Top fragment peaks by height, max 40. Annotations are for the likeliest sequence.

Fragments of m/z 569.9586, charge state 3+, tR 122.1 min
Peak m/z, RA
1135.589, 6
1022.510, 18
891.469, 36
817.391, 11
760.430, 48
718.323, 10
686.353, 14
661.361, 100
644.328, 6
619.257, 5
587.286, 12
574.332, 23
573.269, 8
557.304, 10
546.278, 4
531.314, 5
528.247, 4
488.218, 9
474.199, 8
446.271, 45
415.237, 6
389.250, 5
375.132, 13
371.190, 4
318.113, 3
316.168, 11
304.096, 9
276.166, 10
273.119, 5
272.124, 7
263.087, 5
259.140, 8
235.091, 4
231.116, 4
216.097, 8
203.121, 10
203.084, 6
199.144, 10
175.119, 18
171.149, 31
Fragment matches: y1 175.119 | y2 276.166 | y3 389.250 | y4 446.271 | y5 574.332 | y6 661.361 | y7 760.430 | y8 891.469 | y9 1022.510 | y10 1135.589 | b2 199.144 | b4 371.190 | b6 573.269 | b7 686.353 | b8 817.391 | y2-NH3 259.140 | y5-NH3 557.304 | a2 171.149 | int MA 203.084 | int MV-CO 203.121 | int SQ 216.097 | int MV 231.116 | int MM-CO 235.091 | int MM 263.087 | int VGD 272.124 | int SQG 273.119 | int GDM 304.096 | int MAL 316.168 | int DMA 318.113 | int GDMA 375.132
What it could be: {"VVGDMALMMVSQGLTR": "99%"}
PTMs: none
Molecular formula: C71H126N20O22S3
Calculated mass: 1706.8518 Da
Intensity explained: 88%
Backbone bonds with an ion: 12 of 15
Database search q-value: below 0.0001
Protein's organism: Ruegeria pomeroyi
Measured neutral mass: 1706.854 Da
Order not fixed by the main ion series: G3-D4, M5-A6

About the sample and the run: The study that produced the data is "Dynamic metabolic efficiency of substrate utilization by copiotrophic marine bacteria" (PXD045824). Organisms in this study: Alteromonas macleodii and Ruegeria pomeroyi DSS-3. Sample details: strain: DSS-3; material: cells; medium: acetate. Enzyme: trypsin. MS used: Orbitrap Fusion.